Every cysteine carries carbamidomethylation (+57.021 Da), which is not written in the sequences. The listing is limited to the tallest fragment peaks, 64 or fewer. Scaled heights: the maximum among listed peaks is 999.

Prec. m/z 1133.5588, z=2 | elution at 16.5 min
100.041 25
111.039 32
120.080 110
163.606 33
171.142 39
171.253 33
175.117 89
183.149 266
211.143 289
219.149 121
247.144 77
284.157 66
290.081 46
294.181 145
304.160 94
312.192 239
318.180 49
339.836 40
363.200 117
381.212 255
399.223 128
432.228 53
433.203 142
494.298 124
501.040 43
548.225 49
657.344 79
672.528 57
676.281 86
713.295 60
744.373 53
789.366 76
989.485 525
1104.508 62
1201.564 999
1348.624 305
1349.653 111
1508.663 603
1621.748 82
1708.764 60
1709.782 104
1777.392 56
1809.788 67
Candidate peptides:
1) FVPLTSICFPDSLLQDEER (prob. 0.99)
PTMs: only the fixed ones
Chemical formula: C101H156N24O33S
Calculated mass: 2265.0987 Da
Error: +1.9 ppm
Matched intensity: 76%
Backbone bonds with an ion: 15 of 18
Measured neutral mass: 2265.103 Da
Peaks accounted for:
120.080,F immonium
175.117,y1
183.149,int. PL-CO
211.143,int. PL
219.149,a2
247.144,b2
294.181,int. PLT-H2O
304.160,y2
312.192,int. PLT
399.223,int. PLTS
433.203,y3
548.225,y4
676.281,y5
789.366,y6
989.485,y8
1104.508,y9
1201.564,y10
1348.624,y11
1508.663,y12
1621.748,y13
1708.764,y14
1809.788,y15

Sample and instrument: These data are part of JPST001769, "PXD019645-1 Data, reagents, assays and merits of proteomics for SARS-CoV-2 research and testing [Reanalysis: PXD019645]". Enzyme used for proteolysis: trypsin. Instrument = Orbitrap Fusion Lumos.